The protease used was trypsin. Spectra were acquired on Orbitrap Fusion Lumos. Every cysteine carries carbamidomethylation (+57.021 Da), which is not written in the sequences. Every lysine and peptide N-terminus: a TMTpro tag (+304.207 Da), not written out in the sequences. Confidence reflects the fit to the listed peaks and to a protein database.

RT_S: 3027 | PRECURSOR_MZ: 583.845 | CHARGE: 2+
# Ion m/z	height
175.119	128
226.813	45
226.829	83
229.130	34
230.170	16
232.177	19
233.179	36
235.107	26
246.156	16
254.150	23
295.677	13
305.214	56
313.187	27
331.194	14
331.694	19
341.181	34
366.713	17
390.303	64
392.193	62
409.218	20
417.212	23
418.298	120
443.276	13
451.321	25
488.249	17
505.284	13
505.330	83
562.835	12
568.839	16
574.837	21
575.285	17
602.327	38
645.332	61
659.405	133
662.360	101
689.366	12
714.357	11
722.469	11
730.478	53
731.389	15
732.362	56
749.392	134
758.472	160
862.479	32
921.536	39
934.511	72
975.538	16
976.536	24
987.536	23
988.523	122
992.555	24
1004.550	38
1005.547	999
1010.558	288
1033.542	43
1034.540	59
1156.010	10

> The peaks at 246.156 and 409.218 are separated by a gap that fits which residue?
The spacing comes out at 163.062. That corresponds to tyrosine (Y), residue mass 163.063.

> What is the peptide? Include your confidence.
1. ISPGVYAR (confidence 99%)

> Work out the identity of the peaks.
175.119 y(1) | 246.156 y(2) | 409.218 y(3) | 662.360 y(6) | 749.392 y(7) | 418.298 b(1) | 505.330 b(2) | 659.405 b(4) | 758.472 b(5) | 921.536 b(6) | 229.130 y(2)-NH3 | 392.193 y(3)-NH3 | 645.332 y(6)-NH3 | 731.389 y(7)-H2O | 732.362 y(7)-NH3 | 390.303 a(1) | 730.478 a(5) | 574.837 p-H2O^2 | 254.150 internal PGV | 341.181 internal SPGV | 417.212 internal PGVY | 488.249 internal PGVYA | 305.214 cleaved tag

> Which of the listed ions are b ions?
b1, b2, b4, b5 and b6.

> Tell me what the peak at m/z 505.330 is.
mz=505.330; ion=b(2); description=the first 2 residues (IS), charge 1+